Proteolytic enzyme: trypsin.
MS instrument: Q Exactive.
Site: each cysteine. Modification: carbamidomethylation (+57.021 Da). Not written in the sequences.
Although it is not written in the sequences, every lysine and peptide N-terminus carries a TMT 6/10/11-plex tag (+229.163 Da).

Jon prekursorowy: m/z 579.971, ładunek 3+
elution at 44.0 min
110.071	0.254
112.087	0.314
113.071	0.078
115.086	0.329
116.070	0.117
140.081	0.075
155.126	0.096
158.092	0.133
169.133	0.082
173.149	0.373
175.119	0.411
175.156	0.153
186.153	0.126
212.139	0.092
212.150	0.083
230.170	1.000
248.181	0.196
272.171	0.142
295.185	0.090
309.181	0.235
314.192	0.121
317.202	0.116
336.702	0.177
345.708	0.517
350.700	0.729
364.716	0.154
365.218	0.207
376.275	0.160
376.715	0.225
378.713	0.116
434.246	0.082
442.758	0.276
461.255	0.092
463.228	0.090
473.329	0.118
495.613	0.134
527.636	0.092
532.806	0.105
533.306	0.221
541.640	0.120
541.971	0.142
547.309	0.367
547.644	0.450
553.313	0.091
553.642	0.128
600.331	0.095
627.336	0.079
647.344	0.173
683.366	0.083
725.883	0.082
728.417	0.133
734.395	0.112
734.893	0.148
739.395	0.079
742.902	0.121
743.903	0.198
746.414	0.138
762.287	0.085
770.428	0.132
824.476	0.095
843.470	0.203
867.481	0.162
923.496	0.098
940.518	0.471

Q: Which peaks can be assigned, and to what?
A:
ion	m/z
y1	175.12
y4	463.23
y6	647.34
y7	746.41
y8	843.47
y9	940.52
b1	317.20
b3	461.26
b4^2	309.18
y1-17	158.09
y9-17	923.50
b4-17	600.33
b5-98^2	350.70
b9-98^2	532.81
parent-98^3	547.31
int. PPVA	365.22
immonium R-17	112.09
cleaved tag	230.17
parent-98^3 13C	547.64

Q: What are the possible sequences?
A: SGSRT[+79.9663]PPVALNSSR
Confidence in the match: 0.99
Alternative assignments: none in contention